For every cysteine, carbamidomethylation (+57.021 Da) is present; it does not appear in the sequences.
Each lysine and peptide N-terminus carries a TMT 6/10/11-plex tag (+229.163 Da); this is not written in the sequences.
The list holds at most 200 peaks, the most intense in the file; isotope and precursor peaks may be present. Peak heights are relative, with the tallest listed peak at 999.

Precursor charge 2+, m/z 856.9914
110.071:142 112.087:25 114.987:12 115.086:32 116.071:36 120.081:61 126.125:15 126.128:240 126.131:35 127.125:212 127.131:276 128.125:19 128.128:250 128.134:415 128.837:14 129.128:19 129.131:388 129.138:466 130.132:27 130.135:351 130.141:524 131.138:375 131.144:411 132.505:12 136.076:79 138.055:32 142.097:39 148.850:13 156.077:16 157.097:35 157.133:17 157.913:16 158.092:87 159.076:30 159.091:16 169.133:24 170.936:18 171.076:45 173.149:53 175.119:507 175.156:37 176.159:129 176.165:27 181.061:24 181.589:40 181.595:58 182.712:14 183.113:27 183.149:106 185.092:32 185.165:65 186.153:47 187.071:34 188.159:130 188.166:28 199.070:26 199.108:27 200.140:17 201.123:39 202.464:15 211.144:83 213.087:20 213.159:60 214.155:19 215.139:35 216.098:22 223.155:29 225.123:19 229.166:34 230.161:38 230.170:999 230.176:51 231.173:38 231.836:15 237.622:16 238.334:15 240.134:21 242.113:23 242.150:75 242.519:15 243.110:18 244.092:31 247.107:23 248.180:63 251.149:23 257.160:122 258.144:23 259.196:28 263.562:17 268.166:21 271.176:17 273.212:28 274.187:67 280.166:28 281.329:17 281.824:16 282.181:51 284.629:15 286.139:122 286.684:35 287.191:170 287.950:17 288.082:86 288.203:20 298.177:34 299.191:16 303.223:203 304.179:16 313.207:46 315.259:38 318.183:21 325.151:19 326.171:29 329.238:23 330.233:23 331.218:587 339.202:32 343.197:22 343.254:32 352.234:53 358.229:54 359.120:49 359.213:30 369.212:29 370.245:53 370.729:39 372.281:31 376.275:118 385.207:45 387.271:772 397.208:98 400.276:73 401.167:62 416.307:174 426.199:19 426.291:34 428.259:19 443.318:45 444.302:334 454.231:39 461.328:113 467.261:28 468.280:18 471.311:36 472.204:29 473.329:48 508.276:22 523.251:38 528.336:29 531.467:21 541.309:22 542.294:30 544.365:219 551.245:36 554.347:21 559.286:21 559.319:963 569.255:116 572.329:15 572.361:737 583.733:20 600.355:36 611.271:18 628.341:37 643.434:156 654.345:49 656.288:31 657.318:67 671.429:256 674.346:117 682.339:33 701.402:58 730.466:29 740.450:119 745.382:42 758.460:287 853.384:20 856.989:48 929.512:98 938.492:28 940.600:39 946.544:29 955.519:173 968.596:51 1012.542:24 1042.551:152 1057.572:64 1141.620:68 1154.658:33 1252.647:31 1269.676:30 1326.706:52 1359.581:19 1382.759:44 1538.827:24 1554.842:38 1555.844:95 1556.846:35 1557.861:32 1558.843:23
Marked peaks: R-NH3 immonium (112.09), reporter ion (126.13), reporter ion (126.13), reporter ion (126.13), reporter ion (127.13), reporter ion (127.13), reporter ion (128.13), reporter ion (128.13), reporter ion (128.13), reporter ion (129.13), reporter ion (129.13), reporter ion (129.14), reporter ion (130.13), reporter ion (130.14), reporter ion (130.14), reporter ion (131.14), reporter ion (131.14), internal SP-CO (157.10), y1-NH3 (158.09), internal AN(deam)-CO (159.08), y1 (175.12), internal PL-CO (183.15), internal SP (185.09), internal LV-CO (185.17), internal AN(deam) (187.07), internal PL (211.14), internal LV (213.16), internal LQ-CO (214.16), intact tag (230.17), intact tag isotope (231.17), internal LQ (242.15), internal AN(deam)G (244.09), y2-NH3 (257.16), y2 (274.19), internal SPL-H2O (280.17), internal PLA (282.18), internal GDL (286.14), internal N(deam)GD (288.08), internal SPL (298.18), a1 (303.22), b1 (331.22), internal AN(deam)GD (359.12), internal SPLA (369.21), y3-NH3 (370.25), internal GDLV (385.21), y3 (387.27), internal PLAN(deam) (397.21), internal N(deam)GDL (401.17), a2 (416.31), b2-H2O (426.29), b2 (444.30), internal PLAN(deam)G (454.23), y5-H2O (541.31), y5-NH3 (542.29), a3 (544.37), b3-H2O (554.35), y5 (559.32), internal PLAN(deam)GD (569.26), b3 (572.36), a4 (643.43), y6-NH3 (657.32), b4 (671.43), y6 (674.35), a5 (730.47), b5-H2O (740.45), y7 (745.38), b5 (758.46), p++ (856.99), y9-NH3 (938.49), a7 (940.60), y9 (955.52), b7 (968.60), y10 (1042.55), y11 (1141.62), b9 (1154.66), y12-NH3 (1252.65), y12 (1269.68), b11 (1326.71), y13 (1382.76)
Candidates:
- TLQVSPLAN(deam)GDLVR	0.99
Mods: deamidation on N9
Calculated monoisotopic mass: 1711.9671 Da
Precursor error: +0.6 ppm
Cleavages seen: 11 of 13
Protein match: Tyrosine-protein phosphatase non-receptor type (PTPN6, A0A4X1UZI4)
Location: 433-446
Protein's organism: Sus scrofa
Measured neutral mass: 1711.968 Da

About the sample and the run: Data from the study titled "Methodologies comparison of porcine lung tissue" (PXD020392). Source organism: Sus scrofa domesticus. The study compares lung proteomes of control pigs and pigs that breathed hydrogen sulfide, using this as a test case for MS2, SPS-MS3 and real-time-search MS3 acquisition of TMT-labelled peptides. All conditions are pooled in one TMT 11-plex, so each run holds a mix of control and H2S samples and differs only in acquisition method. The sample: material: lung tissue; tmt mix: control and hydrogen sulfide inhalation lung samples; fraction: fraction 4. Cleaved with trypsin. The mass spectrometer used was Orbitrap Fusion Lumos, with HCD as the fragmentation method.